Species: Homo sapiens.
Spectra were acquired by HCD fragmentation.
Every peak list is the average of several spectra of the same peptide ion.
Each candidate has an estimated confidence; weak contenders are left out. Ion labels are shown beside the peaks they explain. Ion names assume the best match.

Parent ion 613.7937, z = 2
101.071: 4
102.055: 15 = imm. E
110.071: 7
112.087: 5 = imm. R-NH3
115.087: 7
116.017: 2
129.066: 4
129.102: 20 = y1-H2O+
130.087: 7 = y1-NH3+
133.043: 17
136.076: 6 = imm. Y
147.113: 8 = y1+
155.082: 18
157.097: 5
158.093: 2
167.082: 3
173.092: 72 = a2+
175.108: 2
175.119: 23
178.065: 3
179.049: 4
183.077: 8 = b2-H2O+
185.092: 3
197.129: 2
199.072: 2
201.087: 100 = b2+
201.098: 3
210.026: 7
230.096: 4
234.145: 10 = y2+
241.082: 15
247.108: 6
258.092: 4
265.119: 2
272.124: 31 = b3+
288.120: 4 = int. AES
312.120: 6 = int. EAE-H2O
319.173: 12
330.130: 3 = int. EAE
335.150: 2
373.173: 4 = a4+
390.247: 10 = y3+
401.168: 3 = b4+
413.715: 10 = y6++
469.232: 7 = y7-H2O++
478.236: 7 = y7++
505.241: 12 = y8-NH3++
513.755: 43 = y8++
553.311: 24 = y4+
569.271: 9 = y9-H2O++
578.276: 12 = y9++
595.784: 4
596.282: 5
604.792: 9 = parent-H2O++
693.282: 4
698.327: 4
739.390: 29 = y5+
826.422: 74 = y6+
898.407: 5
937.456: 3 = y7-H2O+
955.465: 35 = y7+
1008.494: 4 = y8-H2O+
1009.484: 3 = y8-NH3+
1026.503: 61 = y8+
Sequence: AEAESWYRSK (prob. 0.99)
Modified residues: none
Elemental formula: C54H79N15O18
Intensity explained: 78%
Bond coverage: 9 of 9